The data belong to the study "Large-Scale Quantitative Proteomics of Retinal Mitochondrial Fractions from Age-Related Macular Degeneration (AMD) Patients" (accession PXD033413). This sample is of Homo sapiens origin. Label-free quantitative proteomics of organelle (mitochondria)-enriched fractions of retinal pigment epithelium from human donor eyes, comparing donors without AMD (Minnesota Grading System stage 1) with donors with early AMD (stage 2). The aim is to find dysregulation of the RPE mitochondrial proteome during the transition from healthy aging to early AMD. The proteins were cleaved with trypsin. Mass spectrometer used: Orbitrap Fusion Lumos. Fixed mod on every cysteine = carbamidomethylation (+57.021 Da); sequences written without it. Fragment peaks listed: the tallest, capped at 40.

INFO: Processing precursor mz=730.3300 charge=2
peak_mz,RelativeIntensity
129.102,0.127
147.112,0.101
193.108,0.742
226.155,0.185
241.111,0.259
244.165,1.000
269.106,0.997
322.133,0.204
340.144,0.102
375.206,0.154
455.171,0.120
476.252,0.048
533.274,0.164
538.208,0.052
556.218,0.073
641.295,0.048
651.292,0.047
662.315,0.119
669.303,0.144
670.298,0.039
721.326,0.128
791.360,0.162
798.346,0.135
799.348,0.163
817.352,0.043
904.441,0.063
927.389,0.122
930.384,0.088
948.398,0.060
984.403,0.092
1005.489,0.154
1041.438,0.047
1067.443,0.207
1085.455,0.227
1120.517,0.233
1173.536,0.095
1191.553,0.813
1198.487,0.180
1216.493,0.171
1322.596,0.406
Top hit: HMADTIEEGTMPK
Confidence in the match: 0.99
Modified residues: none; Calculated monoisotopic mass: 1458.6483 Da; Backbone bonds with an ion: 12 of 12; Taxon: Homo sapiens; Termini: one end was not made by the enzyme
Peak identities: 147.112 -> y1, 244.165 -> y2, 375.206 -> y3, 476.252 -> y4, 533.274 -> y5, 662.315 -> y6, 791.360 -> y7, 904.441 -> y8, 1005.489 -> y9, 1120.517 -> y10, 1191.553 -> y11, 1322.596 -> y12, 269.106 -> b2, 340.144 -> b3, 455.171 -> b4, 556.218 -> b5, 669.303 -> b6, 798.346 -> b7, 927.389 -> b8, 984.403 -> b9, 1085.455 -> b10, 1216.493 -> b11, 129.102 -> y1-H2O, 226.155 -> y2-H2O, 1173.536 -> y11-H2O, 322.133 -> b3-H2O, 538.208 -> b5-H2O, 651.292 -> b6-H2O, 1067.443 -> b10-H2O, 1198.487 -> b11-H2O, 241.111 -> a2, 721.326 -> parent-H2O^2+